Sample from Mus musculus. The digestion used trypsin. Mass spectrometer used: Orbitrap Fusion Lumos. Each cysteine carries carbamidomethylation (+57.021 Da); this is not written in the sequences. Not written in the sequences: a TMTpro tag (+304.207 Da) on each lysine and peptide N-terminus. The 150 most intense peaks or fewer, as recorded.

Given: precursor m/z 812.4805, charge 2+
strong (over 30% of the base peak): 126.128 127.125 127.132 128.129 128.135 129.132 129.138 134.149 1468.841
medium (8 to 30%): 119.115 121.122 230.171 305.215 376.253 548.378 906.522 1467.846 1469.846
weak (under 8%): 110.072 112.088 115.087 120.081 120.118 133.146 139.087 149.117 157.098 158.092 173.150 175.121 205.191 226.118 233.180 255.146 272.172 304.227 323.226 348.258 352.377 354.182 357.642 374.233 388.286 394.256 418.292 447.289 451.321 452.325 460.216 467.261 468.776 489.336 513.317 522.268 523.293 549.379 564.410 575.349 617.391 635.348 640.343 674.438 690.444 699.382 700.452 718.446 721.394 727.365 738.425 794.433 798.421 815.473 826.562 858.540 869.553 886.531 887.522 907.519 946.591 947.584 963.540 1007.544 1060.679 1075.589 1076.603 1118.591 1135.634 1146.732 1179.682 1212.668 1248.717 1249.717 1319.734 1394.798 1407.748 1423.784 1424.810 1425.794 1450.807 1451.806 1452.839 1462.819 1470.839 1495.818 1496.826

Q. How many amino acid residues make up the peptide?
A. The peptide is 12 residues long.

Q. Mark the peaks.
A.
127.13: tag reporter
126.13: tag reporter
128.13: tag reporter
128.14: tag reporter
129.13: tag reporter
129.14: tag reporter
127.13: tag reporter
134.15: tag reporter
906.52: y8+
376.25: b1+
305.22: tag ion
175.12: y1+
617.39: b3+
718.45: b4+
1248.72: y11+
738.43: y6+
272.17: y2+
886.53: b6+
489.34: b2+
348.26: a1+
1135.63: y10+
467.26: int. PQQI
255.15: y2-NH3+
133.15: tag reporter
635.35: int. PAPQQI
522.27: int. PAPQQ
1007.54: y9+
907.52: y8+ isotope
1118.59: y10-NH3+
112.09: Imm-R-NH3
158.09: y1-NH3+
1249.72: y11+ isotope
513.32: y4+
721.39: y6-NH3+
858.54: a6+
690.44: a4+

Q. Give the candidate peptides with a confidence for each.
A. ALQTPAPQQIPR - 0.99

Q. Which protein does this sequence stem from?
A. Eukaryotic translation initiation factor 4 gamma, 3 (Eif4g3, A0AAA9WW03), residues 203 to 214.

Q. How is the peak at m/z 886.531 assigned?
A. The ion b6+ accounts for m/z 886.531: the first 6 residues (ALQTPA), charge 1+.